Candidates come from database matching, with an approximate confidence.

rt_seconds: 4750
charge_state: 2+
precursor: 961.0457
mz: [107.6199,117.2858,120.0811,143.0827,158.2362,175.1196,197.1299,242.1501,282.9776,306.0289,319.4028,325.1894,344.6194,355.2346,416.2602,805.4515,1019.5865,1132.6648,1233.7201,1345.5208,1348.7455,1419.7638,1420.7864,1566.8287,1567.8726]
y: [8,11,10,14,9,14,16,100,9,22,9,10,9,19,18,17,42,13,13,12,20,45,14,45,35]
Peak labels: 175.1196 = y1 +R | 416.2602 = y4 +GIA | 805.4515 = y7 +LFE | 1019.5865 = y9 +TL | 1132.6648 = y10 +L | 1233.7201 = y11 +T | 1348.7455 = y12 +D | 1419.7638 = y13 +A | 1566.8287 = y14 +F | 143.0827 = b2 +AA | 242.1501 = b3 +V | 355.2346 = b4 +I | 120.0811 = immonium F
What it could be:
- AAVIFADTLTLLFEGIAR, probability 99%
Elemental formula: C90H145N21O25 | Theoretical neutral mass: 1920.0720 Da | Precursor mass error: +2.5 ppm | Intensity explained: 69% | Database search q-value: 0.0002 | Taxon: Homo sapiens | Observed mass: 1920.077 Da

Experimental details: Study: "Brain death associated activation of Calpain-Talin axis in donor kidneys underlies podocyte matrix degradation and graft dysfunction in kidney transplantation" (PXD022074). The specimen is from Homo sapiens. The sample was digested using trypsin. Measured on Q Exactive HF.